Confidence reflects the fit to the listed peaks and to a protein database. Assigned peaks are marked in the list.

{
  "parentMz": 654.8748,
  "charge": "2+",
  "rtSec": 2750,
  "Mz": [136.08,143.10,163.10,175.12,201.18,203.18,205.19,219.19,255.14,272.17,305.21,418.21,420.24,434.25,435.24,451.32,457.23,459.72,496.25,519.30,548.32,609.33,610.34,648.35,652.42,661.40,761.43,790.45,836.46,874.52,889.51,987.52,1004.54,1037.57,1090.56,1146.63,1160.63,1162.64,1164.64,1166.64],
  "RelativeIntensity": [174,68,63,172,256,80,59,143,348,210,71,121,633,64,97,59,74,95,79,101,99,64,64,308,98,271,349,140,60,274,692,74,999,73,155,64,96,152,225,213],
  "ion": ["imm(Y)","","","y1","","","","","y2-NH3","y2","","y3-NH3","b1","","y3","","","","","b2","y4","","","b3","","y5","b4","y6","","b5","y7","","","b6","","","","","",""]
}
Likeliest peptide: [+304.2054]-DVELLYPR
Reliability: confident, 99%
Other contenders: -
Modified residues: an iTRAQ 8-plex tag on the N-terminus; Formula: C53[13C]7H97N14[15N]O17; Calculated mass: 1307.7392 Da; Precursor mass error: -3.2 ppm; Matched intensity: 55%; Protein match: Inter-alpha-trypsin inhibitor heavy chain H1 (ITIH1, Q0VCM5); Residues: 477-484; Measured neutral mass: 1307.735 Da; Residues the ladder does not order: none

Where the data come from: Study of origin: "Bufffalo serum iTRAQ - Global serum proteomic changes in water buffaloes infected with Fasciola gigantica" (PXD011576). Sample origin: Bos taurus. The sample: material: serum; extract: abundant protein depletion (ProteoMiner), tryptic peptides. Enzyme: trypsin. Acquired on LTQ Orbitrap with HCD.